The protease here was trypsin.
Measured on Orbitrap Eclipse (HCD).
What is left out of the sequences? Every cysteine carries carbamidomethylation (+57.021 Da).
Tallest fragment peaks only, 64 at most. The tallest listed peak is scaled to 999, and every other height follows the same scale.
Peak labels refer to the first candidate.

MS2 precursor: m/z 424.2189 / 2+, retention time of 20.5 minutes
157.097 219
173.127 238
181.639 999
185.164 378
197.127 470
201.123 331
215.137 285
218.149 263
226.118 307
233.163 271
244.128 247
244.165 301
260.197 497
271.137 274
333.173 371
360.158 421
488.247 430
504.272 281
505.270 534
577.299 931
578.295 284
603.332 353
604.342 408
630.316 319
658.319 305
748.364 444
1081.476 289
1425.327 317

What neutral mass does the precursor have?
The calculation (m/z − 1.00728) × 2 returns 846.423 Da.

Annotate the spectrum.
157.097 is b2, 201.123 is y2-NH3, 218.149 is y2, 271.137 is b3, 333.173 is y3, 488.247 is PFDK internal, 577.299 is y5, 748.364 is y7

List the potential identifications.
* VGNPFDKA (99%)

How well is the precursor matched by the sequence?
The calculated m/z equals 424.2191; accordingly, the error equals -0.4 ppm.

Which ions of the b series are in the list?
b2 and b3.

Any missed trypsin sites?
Cleavage did not occur after K7; the total is 1.